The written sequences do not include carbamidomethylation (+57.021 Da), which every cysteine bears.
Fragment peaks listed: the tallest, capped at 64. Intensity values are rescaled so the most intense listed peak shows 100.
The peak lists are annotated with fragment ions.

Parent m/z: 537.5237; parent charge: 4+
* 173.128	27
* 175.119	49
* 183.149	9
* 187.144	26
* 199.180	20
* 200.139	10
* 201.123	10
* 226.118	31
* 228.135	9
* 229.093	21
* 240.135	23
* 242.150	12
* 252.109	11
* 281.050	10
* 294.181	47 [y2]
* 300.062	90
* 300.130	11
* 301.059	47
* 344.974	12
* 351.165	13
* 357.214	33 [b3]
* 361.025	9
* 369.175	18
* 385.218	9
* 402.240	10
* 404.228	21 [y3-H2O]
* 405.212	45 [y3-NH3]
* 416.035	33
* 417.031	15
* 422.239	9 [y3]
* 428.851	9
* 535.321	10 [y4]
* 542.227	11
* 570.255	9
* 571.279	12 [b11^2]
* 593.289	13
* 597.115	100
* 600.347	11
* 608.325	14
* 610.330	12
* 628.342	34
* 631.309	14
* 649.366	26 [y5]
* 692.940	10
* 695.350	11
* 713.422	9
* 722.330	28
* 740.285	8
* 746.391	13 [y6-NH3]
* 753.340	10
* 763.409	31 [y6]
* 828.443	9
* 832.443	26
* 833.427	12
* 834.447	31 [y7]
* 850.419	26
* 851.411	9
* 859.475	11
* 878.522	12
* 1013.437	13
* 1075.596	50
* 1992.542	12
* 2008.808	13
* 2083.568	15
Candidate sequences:
1) KVEKPQGSGDDTAANNIQFK (0.90)
Elemental formula: C91H147N27O33
Explained intensity: 21%
Observed mass: 2146.066 Da

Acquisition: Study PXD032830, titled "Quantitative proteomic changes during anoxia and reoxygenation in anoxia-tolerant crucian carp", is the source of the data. Cleavage enzyme: trypsin. Recorded on Q Exactive.